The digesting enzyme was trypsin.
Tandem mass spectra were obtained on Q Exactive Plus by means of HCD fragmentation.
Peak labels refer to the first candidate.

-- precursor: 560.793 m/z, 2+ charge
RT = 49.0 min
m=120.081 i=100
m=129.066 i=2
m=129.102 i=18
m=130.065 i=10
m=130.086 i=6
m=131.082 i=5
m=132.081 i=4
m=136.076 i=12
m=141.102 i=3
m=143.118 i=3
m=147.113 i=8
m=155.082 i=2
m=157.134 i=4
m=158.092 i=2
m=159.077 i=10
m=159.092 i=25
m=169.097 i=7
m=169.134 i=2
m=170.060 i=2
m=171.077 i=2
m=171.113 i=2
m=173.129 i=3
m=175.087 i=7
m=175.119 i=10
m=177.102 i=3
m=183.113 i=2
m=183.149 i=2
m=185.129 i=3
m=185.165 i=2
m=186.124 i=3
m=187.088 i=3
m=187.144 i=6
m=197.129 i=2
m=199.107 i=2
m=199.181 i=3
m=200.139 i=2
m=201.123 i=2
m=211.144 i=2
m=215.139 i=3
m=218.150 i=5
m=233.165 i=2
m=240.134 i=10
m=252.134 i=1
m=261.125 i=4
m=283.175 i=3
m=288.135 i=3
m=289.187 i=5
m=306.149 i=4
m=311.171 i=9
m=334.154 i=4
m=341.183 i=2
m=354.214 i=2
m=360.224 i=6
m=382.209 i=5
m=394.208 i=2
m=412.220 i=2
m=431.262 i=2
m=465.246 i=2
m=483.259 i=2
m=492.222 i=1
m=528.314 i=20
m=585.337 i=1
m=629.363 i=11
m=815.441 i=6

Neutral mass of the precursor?
1119.571 Da, obtained as 2 × (m/z − 1.00728).

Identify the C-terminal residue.
K = lysine.

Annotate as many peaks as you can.
147.113  y(1)
218.150  y(2)
289.187  y(3)
360.224  y(4)
431.262  y(5)
528.314  y(6)
629.363  y(7)
815.441  y(8)
159.077  b(2)
492.222  b(4)
129.102  y(1)-H2O
130.086  y(1)-NH3
200.139  y(2)-H2O
201.123  y(2)-NH3
288.135  b(3)-H2O
131.082  a(2)
141.102  internal PA-CO
169.097  internal PA
171.113  internal TP-CO
199.107  internal TP
240.134  internal PAA
311.171  internal PAAA
334.154  internal FW
341.183  internal TPAA
382.209  internal PAAAA
120.081  immonium F
159.092  immonium W

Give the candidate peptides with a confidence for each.
TGFWTPAAAAK
Certainty: 99%
Not ruled out: -

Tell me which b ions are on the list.
b2 and b4.

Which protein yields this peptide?
Outer membrane protein A (ACCUM_4516, A0A5S4ELL1, Candidatus Accumulibacter), residues 51 to 61.